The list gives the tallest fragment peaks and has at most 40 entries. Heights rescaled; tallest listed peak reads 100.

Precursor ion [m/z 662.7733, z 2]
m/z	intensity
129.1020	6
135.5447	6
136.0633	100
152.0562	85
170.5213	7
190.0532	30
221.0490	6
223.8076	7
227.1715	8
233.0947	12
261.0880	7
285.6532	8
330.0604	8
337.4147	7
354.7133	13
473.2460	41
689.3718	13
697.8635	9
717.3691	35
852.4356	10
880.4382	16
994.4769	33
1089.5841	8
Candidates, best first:
  RTTNPFYNT[Phospho]M (firm)
Modified residues: phosphorylation on T9; Error: +0.1 ppm; Matched intensity: 35%; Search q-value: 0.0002; Protein: Protein phosphatase Slingshot homolog 2 (SSH2, Q76I76); Measured neutral mass: 1323.532 Da
Matched peaks: b4 (473.2460); b5++ (285.6532); b6 (717.3691); b7 (880.4382); b8 (994.4769); y2-H3PO4 (233.0947); a6 (689.3718); a7 (852.4356)

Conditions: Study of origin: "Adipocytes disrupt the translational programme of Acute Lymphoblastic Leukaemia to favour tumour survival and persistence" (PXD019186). The sample was obtained from Homo sapiens. Sample details: strain: Nalm-6; material: leukaemia cells isolated from co-culture; health: acute lymphoblastic leukaemia; medium: RPMI 1640 with 10% FBS; extract: phosphopeptides (TiO2 enrichment). Cleavage enzyme: trypsin. Mass spectrometer: Q Exactive.